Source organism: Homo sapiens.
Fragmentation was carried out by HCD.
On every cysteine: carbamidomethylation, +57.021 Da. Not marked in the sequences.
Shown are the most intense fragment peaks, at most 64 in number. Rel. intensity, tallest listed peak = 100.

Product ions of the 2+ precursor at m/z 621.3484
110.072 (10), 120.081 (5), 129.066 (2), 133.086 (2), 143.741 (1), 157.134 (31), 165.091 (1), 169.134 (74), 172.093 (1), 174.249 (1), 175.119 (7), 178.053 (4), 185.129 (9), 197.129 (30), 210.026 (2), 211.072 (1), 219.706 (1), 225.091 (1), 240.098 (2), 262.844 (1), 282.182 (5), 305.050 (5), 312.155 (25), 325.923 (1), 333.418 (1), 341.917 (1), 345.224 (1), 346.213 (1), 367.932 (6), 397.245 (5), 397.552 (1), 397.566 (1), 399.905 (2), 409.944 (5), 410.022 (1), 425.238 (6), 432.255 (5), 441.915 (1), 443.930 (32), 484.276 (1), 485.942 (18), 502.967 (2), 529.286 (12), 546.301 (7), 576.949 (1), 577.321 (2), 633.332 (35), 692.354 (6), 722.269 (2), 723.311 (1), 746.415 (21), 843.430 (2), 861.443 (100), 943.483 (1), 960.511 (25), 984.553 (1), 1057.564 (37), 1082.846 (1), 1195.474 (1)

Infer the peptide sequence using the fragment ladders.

The precursor's neutral mass is 1240.682 Da, given m/z 621.3484 and charge 2+.

y ions in order from the C-terminus, measured from water plus a proton (19.018):
y1 175.119: +156.101 = R
y3 345.224: +170.105 = a gap that could be A + V, or G + L/I
y4 432.255: +87.031 = S
y5 546.301: +114.046 = N
y6 633.332: +87.031 = S
y7 746.415: +113.083 = L/I
y8 861.443: +115.028 = D
y9 960.511: +99.068 = V
y10 1057.564: +97.053 = P
Difference between MH+ and the last y ion: 184.13 = a gap that could be A + L/I

Take a proton (1.007) as the start and read the b series from the N-terminus:
b2 185.129: +184.122 = a gap that could be A + L/I
b3 282.182: +97.053 = P

Result: {184.122}PVDLSNS{170.105}R, incomplete where a mass is shown. L = Leu or Ile.

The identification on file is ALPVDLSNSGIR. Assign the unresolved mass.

- AL: calculated 184.121, observed 184.122
- GI: calculated 170.106, observed 170.105
The whole peptide comes to 1240.678 Da, against 1240.682 measured.

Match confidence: 99%
Fragment ions: 861.443: y8+, 169.134: int. PV-CO, 1057.564: y10+, 633.332: y6+, 157.134: a2+, 197.129: int. PV, 312.155: int. PVD, 960.511: y9+, 746.415: y7+, 529.286: y10++, 185.129: b2+, 546.301: y5+, 175.119: y1+, 425.238: int. LPVD, 282.182: b3+, 432.255: y4+, 843.430: y8-H2O+, 943.483: y9-NH3+, 345.224: y3+